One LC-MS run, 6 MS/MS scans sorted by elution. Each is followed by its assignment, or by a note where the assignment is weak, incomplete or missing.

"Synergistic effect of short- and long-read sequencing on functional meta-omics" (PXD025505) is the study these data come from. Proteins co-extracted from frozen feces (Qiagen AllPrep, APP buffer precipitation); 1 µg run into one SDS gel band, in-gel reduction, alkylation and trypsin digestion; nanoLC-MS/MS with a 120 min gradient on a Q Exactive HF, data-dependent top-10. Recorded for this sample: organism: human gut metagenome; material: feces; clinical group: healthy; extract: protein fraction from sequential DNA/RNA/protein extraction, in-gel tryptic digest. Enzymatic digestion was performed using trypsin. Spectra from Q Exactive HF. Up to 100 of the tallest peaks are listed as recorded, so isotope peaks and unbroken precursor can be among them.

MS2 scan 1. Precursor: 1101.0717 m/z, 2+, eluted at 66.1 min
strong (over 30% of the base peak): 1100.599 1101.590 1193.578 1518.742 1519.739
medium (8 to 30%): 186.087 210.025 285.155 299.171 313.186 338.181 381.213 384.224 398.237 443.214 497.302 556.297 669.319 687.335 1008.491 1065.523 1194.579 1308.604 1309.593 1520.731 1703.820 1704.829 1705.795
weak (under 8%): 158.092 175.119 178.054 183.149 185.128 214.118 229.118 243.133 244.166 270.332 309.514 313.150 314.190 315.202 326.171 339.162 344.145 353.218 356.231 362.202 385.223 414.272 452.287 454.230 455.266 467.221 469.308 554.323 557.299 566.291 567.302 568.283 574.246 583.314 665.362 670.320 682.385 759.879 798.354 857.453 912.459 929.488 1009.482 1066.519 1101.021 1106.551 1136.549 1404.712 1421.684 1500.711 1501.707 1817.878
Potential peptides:
1. VVNALGQPIDGAGPIETTEYR selected as M+1 (99%)
Monoisotopic mass: 2199.1172 Da
Order not fixed by the main ion series: V1-N3, P14-I15
What each peak is: 175.119 is y1 | 338.181 is y2 | 467.221 is y3 | 669.319 is y5 | 798.354 is y6 | 1008.491 is y8 | 1065.523 is y9 | 1136.549 is y10 | 1193.578 is y11 | 1308.604 is y12 | 1421.684 is y13 | 1518.742 is y14 | 759.879 is y14^2+ | 1703.820 is y16 | 313.186 is b3 | 384.224 is b4 | 497.302 is b5 | 554.323 is b6 | 682.385 is b7 | 158.092 is y1-NH3 | 1500.711 is y14-H2O | 1501.707 is y14-NH3 | 665.362 is b7-NH3 | 356.231 is a4 | 185.128 is internal AL | 186.087 is internal NA | 214.118 is internal VN | 229.118 is internal ID | 243.133 is internal IE | 285.155 is internal VNA | 299.171 is internal NAL | 326.171 is internal PID | 398.237 is internal VNAL | 454.230 is internal QPID | 314.190 is b3 M+1 | 670.320 is y5 M+1 | 1066.519 is y9 M+1 | 1194.579 is y11 M+1 | 1519.739 is y14 M+1 | 1520.731 is y14 M+2 | 1704.829 is y16 M+1

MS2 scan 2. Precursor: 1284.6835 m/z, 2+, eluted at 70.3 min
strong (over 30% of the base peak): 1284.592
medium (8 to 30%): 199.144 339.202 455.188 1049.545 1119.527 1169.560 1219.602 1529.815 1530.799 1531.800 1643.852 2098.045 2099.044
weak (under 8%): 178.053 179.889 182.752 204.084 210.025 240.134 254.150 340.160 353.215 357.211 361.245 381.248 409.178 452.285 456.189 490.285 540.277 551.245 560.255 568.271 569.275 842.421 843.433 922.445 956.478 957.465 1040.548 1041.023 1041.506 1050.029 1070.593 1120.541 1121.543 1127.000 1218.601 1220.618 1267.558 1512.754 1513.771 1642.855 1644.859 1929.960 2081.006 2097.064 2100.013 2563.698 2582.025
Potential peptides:
1. VVISAPAGN(deam)DLPTIVYNTNHETLK selected as M+1 (60%)
2. VVISAPAGNDLPTIVYNTNHETLK selected as M+2 (25%)
What each peak is (best match): 361.245 is y3 | 490.285 is y4 | 842.421 is y7 | 956.478 is y8 | 1119.527 is y9 | 1218.601 is y10 | 1529.815 is y13 | 1642.855 is y14 | 1929.960 is y17 | 2098.045 is y19 | 1049.545 is y19^2+ | 199.144 is b2 | 1512.754 is y13-NH3 | 2081.006 is y19-NH3 | 1041.023 is y19-NH3^2+ | 381.248 is b4-H2O | 452.285 is b5-H2O | 1219.602 is b13-NH3 | 240.134 is internal APA | 1643.852 is y14 M+1 | 1644.859 is y14 M+2 | 2099.044 is y19 M+1

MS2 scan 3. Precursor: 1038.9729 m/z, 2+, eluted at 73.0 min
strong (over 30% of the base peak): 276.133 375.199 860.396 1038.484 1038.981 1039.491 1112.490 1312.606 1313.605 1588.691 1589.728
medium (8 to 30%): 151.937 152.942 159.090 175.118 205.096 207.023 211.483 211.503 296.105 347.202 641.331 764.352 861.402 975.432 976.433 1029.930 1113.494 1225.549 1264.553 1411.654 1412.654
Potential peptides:
1. C(cam)YGGNLVSIHDFNFNYR selected as M+1 (90%)
Monoisotopic mass: 2074.9319 Da
Order not fixed by the main ion series: C1-L6, F12-Y16
What each peak is: 175.118 is y1 | 860.396 is y6 | 975.432 is y7 | 1112.490 is y8 | 1225.549 is y9 | 1312.606 is y10 | 1411.654 is y11 | 764.352 is b7 | 296.105 is a2 | 861.402 is y6 M+1 | 976.433 is y7 M+1 | 1113.494 is y8 M+1 | 1313.605 is y10 M+1 | 1412.654 is y11 M+1

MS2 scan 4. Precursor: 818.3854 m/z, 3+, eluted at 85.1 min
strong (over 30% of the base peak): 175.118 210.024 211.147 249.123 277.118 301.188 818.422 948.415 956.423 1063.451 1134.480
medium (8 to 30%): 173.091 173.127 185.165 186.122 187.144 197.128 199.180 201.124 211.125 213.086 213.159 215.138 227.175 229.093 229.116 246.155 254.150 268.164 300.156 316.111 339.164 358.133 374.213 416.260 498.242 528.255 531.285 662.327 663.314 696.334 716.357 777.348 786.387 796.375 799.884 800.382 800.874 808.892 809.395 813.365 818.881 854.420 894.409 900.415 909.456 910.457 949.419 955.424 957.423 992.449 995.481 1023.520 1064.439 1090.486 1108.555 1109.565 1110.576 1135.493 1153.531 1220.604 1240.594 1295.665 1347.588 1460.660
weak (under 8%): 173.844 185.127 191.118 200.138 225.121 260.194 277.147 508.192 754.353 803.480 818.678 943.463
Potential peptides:
1. FEAFNFHVINVADGNDMDQLR selected as M+1 (98%)
Monoisotopic mass: 2451.1277 Da
Order not fixed by the main ion series: F1-E2, A3-V8, N10-V11, G14-N15, Q19-L20
What each peak is: 175.118 is y1 | 416.260 is y3 | 531.285 is y4 | 662.327 is y5 | 777.348 is y6 | 948.415 is y8 | 1063.451 is y9 | 1134.480 is y10 | 1347.588 is y12 | 1460.660 is y13 | 277.118 is b2 | 992.449 is b8 | 249.123 is a2 | 358.133 is internal ADGN | 498.242 is internal NFHV | 949.419 is y8 M+1 | 1135.493 is y10 M+1

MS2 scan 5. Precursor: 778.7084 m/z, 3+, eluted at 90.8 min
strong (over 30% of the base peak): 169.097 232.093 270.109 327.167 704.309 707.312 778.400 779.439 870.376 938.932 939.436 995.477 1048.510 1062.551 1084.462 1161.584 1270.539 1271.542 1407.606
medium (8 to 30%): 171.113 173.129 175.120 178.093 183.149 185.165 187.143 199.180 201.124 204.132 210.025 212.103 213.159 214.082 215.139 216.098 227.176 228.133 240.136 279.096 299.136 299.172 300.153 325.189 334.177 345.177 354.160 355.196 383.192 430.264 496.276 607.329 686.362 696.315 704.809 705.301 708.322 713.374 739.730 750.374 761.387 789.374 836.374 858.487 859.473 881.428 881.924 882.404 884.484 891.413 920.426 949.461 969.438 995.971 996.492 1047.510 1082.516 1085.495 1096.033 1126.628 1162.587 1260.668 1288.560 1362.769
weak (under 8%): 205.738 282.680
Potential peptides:
1. SGSLIDAIGLHWDVYPSSC(pam)SR (70%)
2. none of these (30%)
What each peak is: 175.120 is y1 | 707.312 is y6 | 354.160 is y6^2+ | 870.376 is y7 | 969.438 is y8 | 1084.462 is y9 | 1270.539 is y10 | 1407.606 is y11 | 704.309 is y11^2+ | 789.374 is y13^2+ | 881.428 is y15^2+ | 938.932 is y16^2+ | 995.477 is y17^2+ | 232.093 is b3 | 345.177 is b4 | 214.082 is b3-H2O | 327.167 is b4-H2O | 171.113 is internal IG | 173.129 is internal SL-CO | 199.180 is internal LI-CO | 201.124 is internal SL | 227.176 is internal LI | 300.153 is internal IDA | 704.809 is y11^2+ M+1 | 708.322 is y6 M+1 | 881.924 is y15^2+ M+1 | 939.436 is y16^2+ M+1 | 995.971 is y17^2+ M+1 | 1271.542 is y10 M+1

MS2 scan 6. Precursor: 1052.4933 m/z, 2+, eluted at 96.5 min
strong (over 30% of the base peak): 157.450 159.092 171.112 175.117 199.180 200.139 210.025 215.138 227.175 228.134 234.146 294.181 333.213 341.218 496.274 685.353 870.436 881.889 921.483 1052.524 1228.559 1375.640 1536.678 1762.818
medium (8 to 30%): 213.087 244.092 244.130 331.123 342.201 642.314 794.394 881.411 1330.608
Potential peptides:
1. LIDPEC(cam)FTQEWSTYVSK selected as M+1 (85%)
2. none of these (15%)
Monoisotopic mass: 2101.9667 Da
Order not fixed by the main ion series: P4-C6, F7-E10, W11-T13, S16-K17
What each peak is: 234.146 is y2 | 333.213 is y3 | 496.274 is y4 | 870.436 is y7 | 1375.640 is y11 | 227.175 is b2 | 342.201 is b3 | 199.180 is a2 | 159.092 is imm(W)